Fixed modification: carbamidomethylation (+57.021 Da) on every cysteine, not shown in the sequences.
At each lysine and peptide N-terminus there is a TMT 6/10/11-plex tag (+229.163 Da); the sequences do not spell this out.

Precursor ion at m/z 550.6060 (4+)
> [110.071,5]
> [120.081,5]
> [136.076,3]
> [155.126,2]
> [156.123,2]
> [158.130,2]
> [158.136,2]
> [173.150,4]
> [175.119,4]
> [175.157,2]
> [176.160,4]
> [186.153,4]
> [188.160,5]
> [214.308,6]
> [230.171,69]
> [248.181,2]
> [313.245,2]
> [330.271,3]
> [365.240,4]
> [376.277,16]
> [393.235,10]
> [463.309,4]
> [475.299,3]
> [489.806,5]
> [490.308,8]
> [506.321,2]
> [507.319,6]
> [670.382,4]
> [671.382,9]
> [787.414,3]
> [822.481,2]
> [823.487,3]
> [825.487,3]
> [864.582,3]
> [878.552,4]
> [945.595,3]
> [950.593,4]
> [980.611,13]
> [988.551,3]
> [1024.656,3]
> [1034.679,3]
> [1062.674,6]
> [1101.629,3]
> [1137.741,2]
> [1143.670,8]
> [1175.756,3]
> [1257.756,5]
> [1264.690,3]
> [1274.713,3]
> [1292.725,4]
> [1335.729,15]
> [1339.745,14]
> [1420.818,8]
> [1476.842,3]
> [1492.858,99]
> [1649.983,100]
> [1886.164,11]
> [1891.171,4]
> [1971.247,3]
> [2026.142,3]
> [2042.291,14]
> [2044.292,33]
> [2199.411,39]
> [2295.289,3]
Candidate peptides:
1) YKQALLQYKK | 90%
Modified residues: only the fixed ones | Formula: C93[13C]16H179N19[15N]4O23 | Intensity explained: 26% | Bonds covered: 6 of 9 | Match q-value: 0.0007 | Taxon: Homo sapiens | Observed mass: 2198.395 Da | Order not fixed by the main ion series: K2-Q3, Q7-K9
Matched peaks:
ion	m/z
imm Y	136.076
tag ion	230.171
a1	365.240
y1	376.277
b1	393.235
b4^2	475.299
b3	878.552
y4	1024.656
a5	1034.679
b5	1062.674
y5	1137.741
b6	1175.756
precursor	2199.411

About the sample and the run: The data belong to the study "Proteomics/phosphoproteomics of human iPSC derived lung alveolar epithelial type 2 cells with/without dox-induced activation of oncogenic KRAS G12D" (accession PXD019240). Sample origin: Homo sapiens. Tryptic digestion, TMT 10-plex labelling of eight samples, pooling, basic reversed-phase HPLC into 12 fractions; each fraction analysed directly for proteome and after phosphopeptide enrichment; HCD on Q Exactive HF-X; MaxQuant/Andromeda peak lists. The sample: strain: iPSC line with NKX2-1 GFP and SFTPC tdTomato reporters; material: iPSC-derived alveolar epithelial type 2 cells; genotype: doxycycline-inducible KRAS G12D in AAVS1; extract: whole proteome; tmt mix: doxycycline vs vehicle. Proteins were cut into peptides with trypsin. Instrument: Q Exactive HF-X. The software merged each recognised isotope cluster into one peak at charge 1.